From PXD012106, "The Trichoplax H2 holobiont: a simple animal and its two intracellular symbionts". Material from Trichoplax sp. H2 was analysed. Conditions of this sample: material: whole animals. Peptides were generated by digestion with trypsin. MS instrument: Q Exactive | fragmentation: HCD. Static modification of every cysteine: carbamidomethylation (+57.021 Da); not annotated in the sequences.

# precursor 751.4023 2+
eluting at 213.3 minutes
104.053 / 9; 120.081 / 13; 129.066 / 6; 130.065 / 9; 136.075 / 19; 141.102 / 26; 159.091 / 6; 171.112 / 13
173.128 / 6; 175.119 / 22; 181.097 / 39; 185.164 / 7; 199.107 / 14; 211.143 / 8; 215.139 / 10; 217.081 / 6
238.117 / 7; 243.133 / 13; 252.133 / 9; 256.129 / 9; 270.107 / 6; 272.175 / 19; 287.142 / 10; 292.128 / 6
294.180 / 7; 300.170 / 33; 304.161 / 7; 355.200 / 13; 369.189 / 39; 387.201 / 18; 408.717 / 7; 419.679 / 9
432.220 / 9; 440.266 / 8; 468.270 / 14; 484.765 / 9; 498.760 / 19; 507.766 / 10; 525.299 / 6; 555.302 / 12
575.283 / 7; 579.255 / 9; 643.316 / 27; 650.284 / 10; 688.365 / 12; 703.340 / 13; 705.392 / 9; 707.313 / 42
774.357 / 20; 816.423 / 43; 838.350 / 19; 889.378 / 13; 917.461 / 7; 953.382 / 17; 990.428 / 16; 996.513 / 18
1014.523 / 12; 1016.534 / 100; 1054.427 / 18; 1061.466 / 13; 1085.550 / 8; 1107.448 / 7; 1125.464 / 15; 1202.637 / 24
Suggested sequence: IWSVPTTGITEAAR
Assignment confidence: 90%
Competing matches: none close
PTMs: none
Calculated monoisotopic mass: 1500.7936 Da
Mass error: -2.4 ppm
Intensity explained: 26%
Source protein: MAM domain-containing protein (TRIADDRAFT_64188, B3S5U0)
Location: 796-809
Neutral mass: 1500.790 Da
Order taken from the database: I1-W2, P5-A13
Peak assignments:
m/z 159.091: imm W
m/z 175.119: y1
m/z 272.175: a2
m/z 300.170: b2
m/z 369.189: b3-H2O
m/z 387.201: b3
m/z 1016.534: y10
m/z 1202.637: y12